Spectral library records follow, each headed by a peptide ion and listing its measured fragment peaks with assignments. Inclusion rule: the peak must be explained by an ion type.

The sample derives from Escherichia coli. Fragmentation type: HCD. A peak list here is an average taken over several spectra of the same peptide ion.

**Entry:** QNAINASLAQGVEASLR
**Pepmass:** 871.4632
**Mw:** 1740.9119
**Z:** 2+
• 158.092 [26] "y1-NH3"
• 173.128 [25] "int SL-CO"
• 175.119 [100] "y1"
• 201.123 [36] "int SL"
• 225.098 [29] "b2-H2O"
• 226.083 [47] "b2-NH3"
• 243.109 [52] "b2"
• 296.135 [28] "b3-H2O"
• 297.119 [33] "b3-NH3"
• 314.145 [53] "b3"
• 446.271 [23] "y4"
• 595.283 [23] "b6-NH3"
• 731.405 [25] "y7"
• 859.463 [27] "y8"
• 930.500 [43] "y9"
• 1043.586 [24] "y10"
• 1130.618 [42] "y11"
• 1201.657 [25] "y12"
• 1315.698 [58] "y13"
//
Estimated confidence: 99%